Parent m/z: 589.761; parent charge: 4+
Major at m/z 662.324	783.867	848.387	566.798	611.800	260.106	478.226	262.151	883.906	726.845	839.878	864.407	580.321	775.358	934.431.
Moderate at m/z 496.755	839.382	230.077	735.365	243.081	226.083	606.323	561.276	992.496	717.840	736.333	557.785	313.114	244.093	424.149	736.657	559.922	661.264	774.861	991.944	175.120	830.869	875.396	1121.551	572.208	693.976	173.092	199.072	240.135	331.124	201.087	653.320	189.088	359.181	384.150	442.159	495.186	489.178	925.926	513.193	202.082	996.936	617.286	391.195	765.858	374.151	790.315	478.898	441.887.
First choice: MQNDTAENETTEKEEKSESR
Confidence in the match: 0.99
Elemental formula: C91H150N28O43S
Share of listed intensity explained: 77%
Cleavages seen: 18 of 19
Measured neutral mass: 2355.015 Da
Marked peaks:
175.120	y1
262.151	y2
391.195	y3
478.226	y4
606.323	y5
735.365	y6
864.407	y7
992.496	y8
496.755	y8++
1121.551	y9
561.276	y9++
611.800	y10++
662.324	y11++
441.887	y11+++
726.845	y12++
783.867	y13++
848.387	y14++
883.906	y15++
934.431	y16++
991.944	y17++
260.106	b2
374.151	b3
489.178	b4
661.264	b6
359.181	y6-H2O++
653.320	y11-H2O++
717.840	y12-H2O++
774.861	y13-H2O++
775.358	y13-NH3++
839.382	y14-H2O++
839.878	y14-NH3++
875.396	y15-NH3++
925.926	y16-NH3++
243.081	b2-NH3
173.092	int. TA
201.087	int. AE
202.082	int. ND-CO
226.083	int. EN-H2O
230.077	int. ND
244.093	int. EN
313.114	int. NDT-H2O
331.124	int. NDT

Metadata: Derived from Homo sapiens. Sample conditions: strain: HEK293; material: cultured cells; genotype: expressing SELENON R189* nonsense variant (FLAG-tagged); treatment: sodium selenite; dose: 1 µM; extract: FLAG immunoprecipitation, gel-separated. Digestion of the proteins employed trypsin. Setup: Q Exactive, HCD.